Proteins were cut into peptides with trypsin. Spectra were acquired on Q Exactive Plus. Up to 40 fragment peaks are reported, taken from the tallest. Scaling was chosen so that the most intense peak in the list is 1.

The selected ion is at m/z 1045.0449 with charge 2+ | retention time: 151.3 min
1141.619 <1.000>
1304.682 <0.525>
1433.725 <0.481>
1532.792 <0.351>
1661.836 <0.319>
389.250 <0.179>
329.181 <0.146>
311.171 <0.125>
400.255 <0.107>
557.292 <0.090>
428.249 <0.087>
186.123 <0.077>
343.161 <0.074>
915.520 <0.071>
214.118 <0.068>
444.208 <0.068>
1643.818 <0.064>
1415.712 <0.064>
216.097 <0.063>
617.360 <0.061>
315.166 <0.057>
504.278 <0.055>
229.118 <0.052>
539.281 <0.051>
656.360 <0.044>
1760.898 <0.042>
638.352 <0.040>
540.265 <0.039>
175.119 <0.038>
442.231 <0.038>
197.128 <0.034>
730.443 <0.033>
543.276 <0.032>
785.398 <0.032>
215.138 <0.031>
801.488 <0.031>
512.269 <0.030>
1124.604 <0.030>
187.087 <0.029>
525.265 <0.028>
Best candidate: LTNVEVEYPENAILDLTR
Estimated probability: 99%
Other contenders: n/a
Modified residues: none; Elemental formula: C92H149N23O32; Monoisotopic mass: 2088.0739 Da; Precursor error: +0.6 ppm; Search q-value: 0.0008; Measured neutral mass: 2088.075 Da; Cleavage: one end was not made by the enzyme; Order not shown by the fragments: L1-T2, P9-E10, L16-T17
Labelled peaks: y1 at 175.119, y3 at 389.250, y4 at 504.278, y5 at 617.360, y6 at 730.443, y7 at 801.488, y8 at 915.520, y10 at 1141.619, y11 at 1304.682, y12 at 1433.725, y13 at 1532.792, y14 at 1661.836, y15 at 1760.898, b2 at 215.138, b3 at 329.181, b4 at 428.249, b5 at 557.292, b6 at 656.360, b7 at 785.398, y12-H2O at 1415.712, y14-H2O at 1643.818, b2-H2O at 197.128, b3-H2O at 311.171, b5-H2O at 539.281, b5-NH3 at 540.265, b6-H2O at 638.352, a4 at 400.255, internal-NV-CO at 186.123, internal-NV at 214.118, internal-TN at 216.097, internal-VE at 229.118, internal-TNV at 315.166, internal-NVE at 343.161, internal-NVEV at 442.231, internal-TNVE at 444.208, internal-PENAI at 525.265